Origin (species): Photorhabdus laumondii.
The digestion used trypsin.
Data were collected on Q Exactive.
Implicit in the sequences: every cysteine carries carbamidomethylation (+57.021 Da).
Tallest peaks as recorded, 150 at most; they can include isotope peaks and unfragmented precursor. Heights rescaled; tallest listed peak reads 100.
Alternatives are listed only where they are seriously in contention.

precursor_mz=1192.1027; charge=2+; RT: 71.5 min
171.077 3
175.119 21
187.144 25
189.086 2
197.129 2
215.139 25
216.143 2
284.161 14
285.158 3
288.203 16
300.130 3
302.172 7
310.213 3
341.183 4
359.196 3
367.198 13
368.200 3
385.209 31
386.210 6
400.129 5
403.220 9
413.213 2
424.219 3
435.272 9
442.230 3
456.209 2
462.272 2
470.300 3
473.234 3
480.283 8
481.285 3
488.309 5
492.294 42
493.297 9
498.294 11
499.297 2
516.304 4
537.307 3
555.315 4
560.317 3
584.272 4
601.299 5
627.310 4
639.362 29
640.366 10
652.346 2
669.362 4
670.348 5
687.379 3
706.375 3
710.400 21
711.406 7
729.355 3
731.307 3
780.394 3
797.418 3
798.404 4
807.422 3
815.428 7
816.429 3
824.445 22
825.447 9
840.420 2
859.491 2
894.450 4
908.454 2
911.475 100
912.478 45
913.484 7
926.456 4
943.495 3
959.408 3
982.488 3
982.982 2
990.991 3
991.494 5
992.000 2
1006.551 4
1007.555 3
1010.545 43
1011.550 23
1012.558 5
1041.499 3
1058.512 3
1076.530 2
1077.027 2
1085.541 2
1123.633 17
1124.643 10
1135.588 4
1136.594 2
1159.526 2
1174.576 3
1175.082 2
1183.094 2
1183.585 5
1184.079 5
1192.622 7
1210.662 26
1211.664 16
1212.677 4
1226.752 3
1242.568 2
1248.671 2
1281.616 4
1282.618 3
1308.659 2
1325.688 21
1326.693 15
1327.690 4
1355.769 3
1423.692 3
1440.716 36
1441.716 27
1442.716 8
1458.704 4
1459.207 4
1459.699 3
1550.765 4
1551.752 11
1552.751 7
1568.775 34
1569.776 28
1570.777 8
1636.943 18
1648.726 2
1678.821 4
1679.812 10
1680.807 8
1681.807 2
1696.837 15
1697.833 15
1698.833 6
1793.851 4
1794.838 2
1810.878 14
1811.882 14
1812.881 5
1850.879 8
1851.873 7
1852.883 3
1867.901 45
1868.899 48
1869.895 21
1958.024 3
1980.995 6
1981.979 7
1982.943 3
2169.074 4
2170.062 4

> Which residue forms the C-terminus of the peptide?
R (arginine).

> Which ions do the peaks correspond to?
| m/z | ion |
|---|---|
| 175.119 | y1 |
| 288.203 | y2 |
| 435.272 | y3 |
| 492.294 | y4 |
| 639.362 | y5 |
| 710.400 | y6 |
| 824.445 | y7 |
| 911.475 | y8 |
| 1010.545 | y9 |
| 1123.633 | y10 |
| 1210.662 | y11 |
| 1325.688 | y12 |
| 1440.716 | y13 |
| 1568.775 | y14 |
| 1696.837 | y15 |
| 1810.878 | y16 |
| 1867.901 | y17 |
| 1980.995 | y18 |
| 990.991 | y18^2 |
| 2169.074 | y20 |
| 215.139 | b2 |
| 302.172 | b3 |
| 403.220 | b4 |
| 516.304 | b5 |
| 815.428 | b8 |
| 943.495 | b9 |
| 1058.512 | b10 |
| 807.422 | y7-17 |
| 894.450 | y8-17 |
| 1308.659 | y12-17 |
| 1423.692 | y13-17 |
| 1550.765 | y14-18 |
| 1551.752 | y14-17 |
| 1678.821 | y15-18 |
| 1679.812 | y15-17 |
| 1793.851 | y16-17 |
| 1850.879 | y17-17 |
| 982.488 | y18-17^2 |
| 1076.530 | y20-17^2 |
| 197.129 | b2-18 |
| 284.161 | b3-18 |
| 385.209 | b4-18 |
| 498.294 | b5-18 |
| 555.315 | b6-18 |
| 669.362 | b7-18 |
| 670.348 | b7-17 |
| 797.418 | b8-18 |
| 798.404 | b8-17 |
| 926.456 | b9-17 |
| 1242.568 | b12-18 |
| 187.144 | a2 |
| 488.309 | a5 |
| 1183.094 | parent-18^2 |
| 1183.585 | parent-17^2 |
| 171.077 | int. ST-18 |
| 189.086 | int. ST |
| 285.158 | int. LGN |
| 300.130 | int. GNQ |
| 359.196 | int. STLG |
| 386.210 | int. TLGN |
| 413.213 | int. LGNQ |
| 216.143 | b2 iso1 |
| 493.297 | y4 iso1 |
| 499.297 | b5-18 iso1 |
| 640.366 | y5 iso1 |
| 711.406 | y6 iso1 |
| 816.429 | b8 iso1 |
| 825.447 | y7 iso1 |
| 912.478 | y8 iso1 |
| 913.484 | y8 iso2 |
| 982.982 | y18-17^2 iso1 |
| 991.494 | y18^2 iso1 |
| 992.000 | y18^2 iso2 |
| 1011.550 | y9 iso1 |
| 1012.558 | y9 iso2 |
| 1077.027 | y20-17^2 iso1 |
| 1124.643 | y10 iso1 |
| 1184.079 | parent-17^2 iso1 |
| 1211.664 | y11 iso1 |
| 1212.677 | y11 iso2 |
| 1326.693 | y12 iso1 |
| 1327.690 | y12 iso2 |
| 1441.716 | y13 iso1 |
| 1442.716 | y13 iso2 |
| 1552.751 | y14-17 iso1 |
| 1569.776 | y14 iso1 |
| 1570.777 | y14 iso2 |
| 1680.807 | y15-17 iso1 |
| 1681.807 | y15-17 iso2 |
| 1697.833 | y15 iso1 |
| 1698.833 | y15 iso2 |
| 1794.838 | y16-17 iso1 |
| 1811.882 | y16 iso1 |
| 1812.881 | y16 iso2 |
| 1851.873 | y17-17 iso1 |
| 1852.883 | y17-17 iso2 |
| 1868.899 | y17 iso1 |
| 1869.895 | y17 iso2 |
| 1981.979 | y18 iso1 |
| 2170.062 | y20 iso1 |

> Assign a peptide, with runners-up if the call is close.
TISTLGNQQDDSLVSNAFGFLR - almost certain, 99%

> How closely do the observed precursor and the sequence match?
The theoretical value, m/z 1192.0981, yields a relative error of +3.9 ppm.

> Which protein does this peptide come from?
Agmatinase (speB, Q7N122), residues 2 to 23.

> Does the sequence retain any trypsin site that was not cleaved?
The peptide contains none.

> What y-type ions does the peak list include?
y1, y2, y3, y4, y5, y6, y7, y8, y9, y10, y11, y12, y13, y14, y15, y16, y17, y18 and y20.